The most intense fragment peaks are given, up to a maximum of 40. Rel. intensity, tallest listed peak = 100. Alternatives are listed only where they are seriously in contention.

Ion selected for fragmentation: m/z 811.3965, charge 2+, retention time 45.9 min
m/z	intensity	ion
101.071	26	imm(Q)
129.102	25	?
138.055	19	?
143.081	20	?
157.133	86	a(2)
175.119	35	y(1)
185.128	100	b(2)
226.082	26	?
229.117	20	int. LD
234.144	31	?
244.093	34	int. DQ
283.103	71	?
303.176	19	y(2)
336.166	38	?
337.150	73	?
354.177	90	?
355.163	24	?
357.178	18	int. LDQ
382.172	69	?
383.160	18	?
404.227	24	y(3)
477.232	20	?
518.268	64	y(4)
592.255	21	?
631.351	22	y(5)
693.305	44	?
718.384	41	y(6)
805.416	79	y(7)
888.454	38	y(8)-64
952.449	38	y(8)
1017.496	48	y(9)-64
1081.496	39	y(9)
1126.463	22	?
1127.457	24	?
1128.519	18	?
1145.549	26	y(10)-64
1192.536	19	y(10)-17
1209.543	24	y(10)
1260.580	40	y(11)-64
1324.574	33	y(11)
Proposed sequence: ALLDQEM(+15.99)SSINTQR
Reliability: 99%
Elemental formula: C65H112N20O26S
Theoretical neutral mass: 1620.7777 Da
Share of listed intensity explained: 57%
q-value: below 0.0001
From protein: GH10002p (Dmel\CG6013, Q9VE08)
Position in protein: 71-84
Taxon: Drosophila melanogaster
Neutral mass: 1620.778 Da

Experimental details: The material is from Drosophila melanogaster. Enzymatic digestion was performed using trypsin. Spectra were acquired by HCD fragmentation; the instrument was Q Exactive.